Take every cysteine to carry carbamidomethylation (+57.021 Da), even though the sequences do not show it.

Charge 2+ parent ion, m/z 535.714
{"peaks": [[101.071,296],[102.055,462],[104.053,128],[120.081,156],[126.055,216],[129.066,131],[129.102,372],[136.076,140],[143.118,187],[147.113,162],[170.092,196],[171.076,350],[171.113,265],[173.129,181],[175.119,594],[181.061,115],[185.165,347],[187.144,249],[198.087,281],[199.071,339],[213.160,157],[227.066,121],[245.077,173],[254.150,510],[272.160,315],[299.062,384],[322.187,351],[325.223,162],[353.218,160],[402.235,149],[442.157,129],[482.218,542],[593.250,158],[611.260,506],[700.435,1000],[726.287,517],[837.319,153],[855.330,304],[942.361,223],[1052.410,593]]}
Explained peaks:
175.119,y1
322.187,y2
482.218,y3
611.260,y4
726.287,y5
855.330,y6
942.361,y7
593.250,y4-H2O
837.319,y6-H2O
198.087,b2-H2O
199.071,b2-NH3
442.157,b4-H2O
101.071,a1
102.055,Imm-E
120.081,Imm-F
Proposed peptide: QSEDECFR, 99%
Modified residues: only the fixed ones; Molecular formula: C42H63N13O18S; Monoisotopic mass: 1069.4135 Da; Bonds covered: 7 of 7; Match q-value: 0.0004; Source protein: Histone-lysine N-methyltransferase NSD2 (Nsd2, Q8BVE8); Position in protein: 1237-1244; Species: Mus musculus; Measured neutral mass: 1069.413 Da; Residues the ladder does not order: none

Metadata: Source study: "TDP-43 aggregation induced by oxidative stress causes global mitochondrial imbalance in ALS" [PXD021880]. The origin of the sample is Mus musculus. Protein digestion was performed with trypsin. MS instrument: Q Exactive HF. These are deconvoluted peaks, so an ion of higher charge, the precursor included, can appear at its 1+ m/z.